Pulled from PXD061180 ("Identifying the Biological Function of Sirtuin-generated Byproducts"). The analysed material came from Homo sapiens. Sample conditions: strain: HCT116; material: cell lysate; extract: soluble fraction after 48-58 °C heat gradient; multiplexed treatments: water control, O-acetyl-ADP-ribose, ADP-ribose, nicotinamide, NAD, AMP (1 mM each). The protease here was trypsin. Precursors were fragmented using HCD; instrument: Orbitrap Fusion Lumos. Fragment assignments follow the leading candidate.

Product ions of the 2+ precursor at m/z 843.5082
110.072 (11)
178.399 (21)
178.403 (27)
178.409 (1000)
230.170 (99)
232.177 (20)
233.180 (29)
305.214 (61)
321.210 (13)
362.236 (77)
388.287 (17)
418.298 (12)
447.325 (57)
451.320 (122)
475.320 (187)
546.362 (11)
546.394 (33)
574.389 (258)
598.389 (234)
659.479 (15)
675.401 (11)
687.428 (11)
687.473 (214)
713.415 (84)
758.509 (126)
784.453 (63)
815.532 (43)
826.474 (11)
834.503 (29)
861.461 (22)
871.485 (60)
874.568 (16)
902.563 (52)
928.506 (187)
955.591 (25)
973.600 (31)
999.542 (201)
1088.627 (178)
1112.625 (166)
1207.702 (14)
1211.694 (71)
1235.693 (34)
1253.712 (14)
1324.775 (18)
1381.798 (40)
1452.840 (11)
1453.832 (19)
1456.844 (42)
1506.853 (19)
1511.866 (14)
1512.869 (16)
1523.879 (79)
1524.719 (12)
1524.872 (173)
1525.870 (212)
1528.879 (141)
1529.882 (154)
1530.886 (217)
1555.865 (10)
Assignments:
574.389 b3
598.389 y2
687.473 b4
999.542 y7
475.320 b2
928.506 y6
1088.627 b9
1112.625 y8
758.509 b5
451.320 y1
713.415 y3
362.236 b1
1211.694 y9
784.453 y4
305.214 intact tag
871.485 y5
447.325 a2
902.563 b7
815.532 b6
1235.693 b10
546.394 a3
973.600 b8
834.503 parent-H2O²⁺
955.591 b8-H2O
1324.775 y10
874.568 a7
659.479 a4
1207.702 a10
Peptide: [TMTpro]-GLVLAGSADFK[TMTpro] (99%)
Mods: a TMTpro tag on the N-terminus and a TMTpro tag on K11
Formula: C65[13C]14H130N14[15N]4O21
Matched intensity: 52%
Bonds covered: 10 of 10
Protein's organism: Homo sapiens
Neutral mass: 1685.002 Da
Peptide ends: one end was not made by the enzyme
Order taken from the database: none